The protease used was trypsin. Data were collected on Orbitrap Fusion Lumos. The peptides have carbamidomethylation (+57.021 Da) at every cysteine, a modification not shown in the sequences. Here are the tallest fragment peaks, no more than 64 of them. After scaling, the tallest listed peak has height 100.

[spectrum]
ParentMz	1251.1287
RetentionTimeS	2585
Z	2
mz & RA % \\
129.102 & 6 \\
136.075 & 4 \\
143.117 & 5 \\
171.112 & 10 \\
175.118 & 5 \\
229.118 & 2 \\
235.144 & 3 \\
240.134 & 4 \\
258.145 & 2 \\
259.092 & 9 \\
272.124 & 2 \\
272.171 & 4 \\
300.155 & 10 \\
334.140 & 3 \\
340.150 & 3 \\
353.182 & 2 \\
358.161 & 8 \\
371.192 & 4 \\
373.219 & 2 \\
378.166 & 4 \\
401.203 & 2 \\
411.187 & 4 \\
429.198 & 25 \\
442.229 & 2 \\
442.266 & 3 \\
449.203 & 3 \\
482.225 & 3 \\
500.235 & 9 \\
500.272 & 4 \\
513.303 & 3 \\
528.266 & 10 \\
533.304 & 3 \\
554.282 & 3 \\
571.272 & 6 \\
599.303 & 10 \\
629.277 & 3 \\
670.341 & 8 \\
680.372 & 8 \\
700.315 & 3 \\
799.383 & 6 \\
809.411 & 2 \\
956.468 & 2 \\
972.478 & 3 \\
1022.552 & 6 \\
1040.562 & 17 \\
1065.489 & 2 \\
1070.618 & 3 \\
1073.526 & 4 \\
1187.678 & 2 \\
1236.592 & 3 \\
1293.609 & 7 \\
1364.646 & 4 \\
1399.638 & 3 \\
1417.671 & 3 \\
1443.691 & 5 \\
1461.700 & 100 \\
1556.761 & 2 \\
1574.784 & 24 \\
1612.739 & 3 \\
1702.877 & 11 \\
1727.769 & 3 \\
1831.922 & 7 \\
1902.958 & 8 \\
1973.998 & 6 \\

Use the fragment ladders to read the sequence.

Given a precursor m/z of 1251.1287 and a charge of 2+, the neutral mass equals 2500.243 Da.

Beginning at water plus a proton (19.018), read the y ions from the C-terminus:
y1 175.118: +156.100 = R
y ion 533.304: +358.186 = residues left unassigned
y ion 680.372: +147.068 = F
y ion 809.411: +129.039 = E
y ion 972.478: +163.067 = Y
y ion 1073.526: +101.048 = T
y ion 1236.592: +163.066 = Y
y ion 1293.609: +57.017 = G
y ion 1364.646: +71.037 = A
y ion 1461.700: +97.054 = P
y ion 1574.784: +113.084 = L/I
y ion 1702.877: +128.093 = K
y ion 1831.922: +129.045 = E
y ion 1902.958: +71.036 = A
y ion 1973.998: +71.040 = A
Interval from the last y ion to the full peptide (MH+): 527.25 = residues left unassigned

The b ladder begins at 1.007 (a proton) and is read from the N-terminus:
b2 171.112: +170.105 = a gap that could be A + V, or G + L/I
b3 300.155: +129.043 = E
b4 429.198: +129.043 = E
b5 528.266: +99.068 = V
b6 599.303: +71.037 = A
b7 670.341: +71.038 = A
b8 799.383: +129.042 = E
b10 1040.562: +241.179 = a gap that could be K + L/I

These steps get as far as <170.105>EEVAAEKLPAGYTYEF<358.186>R, leaving the gaps open. Leu and Ile weigh the same, so both are written L.

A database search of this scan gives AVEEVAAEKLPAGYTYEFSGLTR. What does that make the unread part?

170.105: AV, 170.106 by calculation
358.186: SGLT, 358.185 by calculation
Its calculated mass is 2500.249 Da, and the precursor gives 2500.243.

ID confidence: almost certain
Fragment matches: 175.118 y1, 533.304 y5, 680.372 y6, 809.411 y7, 972.478 y8, 1073.526 y9, 1236.592 y10, 1293.609 y11, 1364.646 y12, 1461.700 y13, 1574.784 y14, 1702.877 y15, 1831.922 y16, 1902.958 y17, 1973.998 y18, 171.112 b2, 300.155 b3, 429.198 b4, 528.266 b5, 599.303 b6, 670.341 b7, 799.383 b8, 1040.562 b10, 1443.691 y13-H2O, 1556.761 y14-H2O, 411.187 b4-H2O, 1022.552 b10-H2O, 143.117 a2, 401.203 a4, 500.272 a5, 229.118 internal VE, 240.134 internal EK-H2O, 258.145 internal EK, 259.092 internal EE, 272.124 internal AAE, 340.150 internal VEE-H2O, 358.161 internal VEE, 371.192 internal EVAA, 442.266 internal AEKL, 136.075 immonium Y